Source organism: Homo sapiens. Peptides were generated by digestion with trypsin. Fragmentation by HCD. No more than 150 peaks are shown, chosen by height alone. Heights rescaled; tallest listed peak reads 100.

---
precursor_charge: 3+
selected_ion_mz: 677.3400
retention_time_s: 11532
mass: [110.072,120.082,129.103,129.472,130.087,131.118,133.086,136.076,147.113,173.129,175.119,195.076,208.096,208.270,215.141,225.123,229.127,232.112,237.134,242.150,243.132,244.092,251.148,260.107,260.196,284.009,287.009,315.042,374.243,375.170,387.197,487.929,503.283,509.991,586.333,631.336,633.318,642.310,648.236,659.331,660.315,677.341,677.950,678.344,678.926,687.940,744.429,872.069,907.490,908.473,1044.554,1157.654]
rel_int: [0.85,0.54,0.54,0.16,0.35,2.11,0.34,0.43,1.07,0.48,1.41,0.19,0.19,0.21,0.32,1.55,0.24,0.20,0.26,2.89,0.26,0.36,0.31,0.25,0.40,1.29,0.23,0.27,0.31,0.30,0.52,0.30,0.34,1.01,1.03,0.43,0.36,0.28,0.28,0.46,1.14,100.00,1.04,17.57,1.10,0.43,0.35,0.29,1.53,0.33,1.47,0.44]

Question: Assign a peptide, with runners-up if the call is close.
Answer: IQQMENEIHYLQENLK
Probability correct: 0.99

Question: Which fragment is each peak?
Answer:
  147.113 y1
  260.196 y2
  374.243 y3
  503.283 y4
  631.336 y5
  744.429 y6
  907.490 y7
  1044.554 y8
  1157.654 y9
  242.150 b2
  129.103 y1-H2O
  130.087 y1-NH3
  225.123 b2-NH3
  677.341 parent+++
  215.141 internal EI-CO
  232.112 internal QM-CO
  243.132 internal EI
  244.092 internal EN
  251.148 internal IH
  260.107 internal QM
  110.072 immonium H
  136.076 immonium Y